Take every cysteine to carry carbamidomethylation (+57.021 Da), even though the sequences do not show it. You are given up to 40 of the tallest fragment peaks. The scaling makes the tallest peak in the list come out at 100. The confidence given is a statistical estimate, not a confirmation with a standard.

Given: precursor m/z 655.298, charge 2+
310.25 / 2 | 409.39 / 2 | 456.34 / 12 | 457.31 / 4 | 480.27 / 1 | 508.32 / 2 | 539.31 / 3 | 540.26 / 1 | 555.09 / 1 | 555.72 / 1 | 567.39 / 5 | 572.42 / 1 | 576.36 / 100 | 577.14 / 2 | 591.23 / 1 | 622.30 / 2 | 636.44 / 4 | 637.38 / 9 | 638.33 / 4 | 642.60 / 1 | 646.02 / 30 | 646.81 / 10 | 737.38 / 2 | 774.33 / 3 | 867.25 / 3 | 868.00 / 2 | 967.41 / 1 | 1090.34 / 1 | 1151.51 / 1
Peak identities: 636.44: y6; 576.36: y11++; 567.39: y11-H2O++; 646.02: prec-H2O++
Suggested sequence: GTPSDDTGPYTAK (prob. 90%)
Formula: C55H84N14O23; Explained intensity: 66%; Bond coverage: 2 of 12; Precursor neutral mass: 1308.581 Da; Order not fixed by the main ion series: G1-T2, P3-T7, G8-K13

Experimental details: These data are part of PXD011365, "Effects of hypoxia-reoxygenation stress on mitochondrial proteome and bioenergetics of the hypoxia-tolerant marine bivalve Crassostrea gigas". Organism of origin: Magallana gigas. Sample conditions: material: gill mitochondria; extract: phosphoprotein-enriched mitochondrial proteins. Cleavage enzyme: trypsin. Fragment masses are of low resolution, good to about 0.5 m/z.